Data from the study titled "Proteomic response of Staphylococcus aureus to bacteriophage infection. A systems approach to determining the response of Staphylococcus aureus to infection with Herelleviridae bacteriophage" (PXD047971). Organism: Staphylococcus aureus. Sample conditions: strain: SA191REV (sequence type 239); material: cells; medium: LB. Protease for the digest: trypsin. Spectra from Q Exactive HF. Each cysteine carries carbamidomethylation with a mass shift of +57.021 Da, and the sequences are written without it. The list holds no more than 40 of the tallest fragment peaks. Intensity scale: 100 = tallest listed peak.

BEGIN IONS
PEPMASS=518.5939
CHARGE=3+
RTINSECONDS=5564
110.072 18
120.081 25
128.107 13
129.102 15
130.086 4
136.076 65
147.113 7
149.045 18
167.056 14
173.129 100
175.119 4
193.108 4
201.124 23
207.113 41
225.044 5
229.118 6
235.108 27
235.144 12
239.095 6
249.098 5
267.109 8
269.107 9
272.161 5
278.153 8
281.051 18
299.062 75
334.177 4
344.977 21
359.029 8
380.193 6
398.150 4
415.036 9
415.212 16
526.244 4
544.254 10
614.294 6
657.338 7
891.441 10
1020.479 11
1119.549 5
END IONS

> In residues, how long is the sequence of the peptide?
13 residues in total.

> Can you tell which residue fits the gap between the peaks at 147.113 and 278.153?
Difference 131.040, in line with methionine (M) (residue mass 131.040).

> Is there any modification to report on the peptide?
No modification to report.

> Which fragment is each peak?
147.113  y1 +K
278.153  y2 +M
415.212  y3 +H
544.254  y4 +E
657.338  y5 +I
891.441  y7 +SF
1020.479  y8 +E
1119.549  y9 +V
201.124  b2 +TV
272.161  b3 +A
129.102  y1-H2O
130.086  y1-NH3
526.244  y4-H2O
173.129  a2
207.113  internal AY-CO
229.118  internal VE
235.108  internal AY
249.098  internal EH-H2O
267.109  internal EH
269.107  internal HM
334.177  internal VAY
380.193  internal IEH
398.150  internal EHM
110.072  immonium H
120.081  immonium F
136.076  immonium Y

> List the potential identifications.
TVAYVESFIEHMK
Posterior probability: 99%

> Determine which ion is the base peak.
The identity of the m/z 173.129 peak is a2: the first 2 residues (TV), charge 1+, minus CO.